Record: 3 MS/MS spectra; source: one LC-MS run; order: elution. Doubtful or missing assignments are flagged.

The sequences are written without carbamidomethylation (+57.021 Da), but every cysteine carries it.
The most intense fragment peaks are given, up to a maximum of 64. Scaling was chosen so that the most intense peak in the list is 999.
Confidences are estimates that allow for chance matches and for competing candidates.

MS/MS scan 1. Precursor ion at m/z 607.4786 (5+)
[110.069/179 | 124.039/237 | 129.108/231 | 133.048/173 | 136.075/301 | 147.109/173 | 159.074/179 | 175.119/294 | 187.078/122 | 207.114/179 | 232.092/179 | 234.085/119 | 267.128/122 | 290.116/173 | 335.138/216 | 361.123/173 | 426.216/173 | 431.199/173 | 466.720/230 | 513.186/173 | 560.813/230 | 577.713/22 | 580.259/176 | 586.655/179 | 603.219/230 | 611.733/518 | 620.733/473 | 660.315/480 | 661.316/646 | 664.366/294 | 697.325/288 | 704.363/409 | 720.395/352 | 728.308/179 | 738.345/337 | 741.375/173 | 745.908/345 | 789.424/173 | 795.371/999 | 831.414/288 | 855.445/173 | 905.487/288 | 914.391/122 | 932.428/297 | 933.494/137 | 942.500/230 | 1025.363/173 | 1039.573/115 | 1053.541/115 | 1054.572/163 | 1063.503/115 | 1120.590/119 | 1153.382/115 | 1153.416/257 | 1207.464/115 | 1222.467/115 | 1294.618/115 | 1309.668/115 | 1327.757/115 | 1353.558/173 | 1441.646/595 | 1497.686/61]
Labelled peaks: none made
Best match: no peptide assigned

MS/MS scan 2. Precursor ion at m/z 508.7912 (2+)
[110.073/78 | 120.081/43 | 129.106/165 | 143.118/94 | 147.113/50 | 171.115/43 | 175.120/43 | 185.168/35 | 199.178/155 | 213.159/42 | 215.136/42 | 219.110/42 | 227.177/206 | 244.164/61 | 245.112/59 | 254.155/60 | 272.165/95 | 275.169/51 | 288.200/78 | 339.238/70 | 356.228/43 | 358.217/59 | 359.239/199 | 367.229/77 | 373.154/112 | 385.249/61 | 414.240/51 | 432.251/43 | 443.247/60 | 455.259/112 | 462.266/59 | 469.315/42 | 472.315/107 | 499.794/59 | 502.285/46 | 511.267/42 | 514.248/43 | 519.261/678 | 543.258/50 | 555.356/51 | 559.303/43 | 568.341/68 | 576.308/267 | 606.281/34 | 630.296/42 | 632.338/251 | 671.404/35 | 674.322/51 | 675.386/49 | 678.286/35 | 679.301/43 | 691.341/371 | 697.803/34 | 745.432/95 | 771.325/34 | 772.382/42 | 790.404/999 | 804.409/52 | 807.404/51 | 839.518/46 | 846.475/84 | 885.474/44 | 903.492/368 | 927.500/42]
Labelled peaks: y(1) = 147.113, y(2) = 275.169, y(4) = 519.261, y(5) = 632.338, y(6) = 745.432, y(7) = 846.475, y(8) = 903.492, b(2) = 171.115, b(3) = 272.165, b(4) = 385.249, y(4)-CH4SO = 455.259, y(8)-H2O = 885.474, y(8)-H2O^2 = 443.247, b(4)-H2O = 367.229, a(2) = 143.118, a(3) = 244.164, prec-H2O^2 = 499.794, int(PM(+15.99)Q) = 373.154
Best match: IGTLLPM(+15.99)QK
Probability correct: 90%
Modified residues: oxidation on M7
Elemental formula: C45H81N11O13S
Theoretical neutral mass: 1015.5736 Da
Probably co-isolated: IIVDNLSSR (2+, m/z 508.79): y(1) = 175.120, b(2) = 227.177, y(4) = 462.266, y(5) = 576.308, y(6) = 691.341, y(7) = 790.404

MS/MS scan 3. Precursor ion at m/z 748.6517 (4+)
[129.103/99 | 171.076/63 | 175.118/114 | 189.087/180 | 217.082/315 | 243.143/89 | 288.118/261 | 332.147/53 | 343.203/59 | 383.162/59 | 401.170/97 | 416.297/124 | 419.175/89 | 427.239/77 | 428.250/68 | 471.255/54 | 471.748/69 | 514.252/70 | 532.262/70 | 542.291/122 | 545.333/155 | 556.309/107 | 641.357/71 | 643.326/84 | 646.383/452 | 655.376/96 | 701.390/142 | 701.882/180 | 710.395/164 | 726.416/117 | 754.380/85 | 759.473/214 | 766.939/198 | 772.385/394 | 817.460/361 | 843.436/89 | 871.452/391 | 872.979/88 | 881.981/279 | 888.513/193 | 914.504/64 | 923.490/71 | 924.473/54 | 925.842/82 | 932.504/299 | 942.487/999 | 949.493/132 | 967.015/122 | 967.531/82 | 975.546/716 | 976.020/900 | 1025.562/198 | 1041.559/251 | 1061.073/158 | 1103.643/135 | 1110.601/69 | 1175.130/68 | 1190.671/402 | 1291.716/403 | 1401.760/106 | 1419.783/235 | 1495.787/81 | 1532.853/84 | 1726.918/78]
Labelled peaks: none made
Best match: no reliable match

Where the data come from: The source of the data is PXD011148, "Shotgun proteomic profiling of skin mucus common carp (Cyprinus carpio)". The sample was prepared from Cyprinus carpio. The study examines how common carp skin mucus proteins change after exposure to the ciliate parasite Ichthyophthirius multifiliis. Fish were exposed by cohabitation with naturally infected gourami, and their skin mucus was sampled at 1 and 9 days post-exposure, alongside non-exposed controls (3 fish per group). Conditions of this sample: material: skin mucus; treatment: Ichthyophthirius multifiliis exposure by cohabitation; time: 1 day post-exposure; group: exposed 1 day. Digestion protease: trypsin. MS instrument: TripleTOF 5600.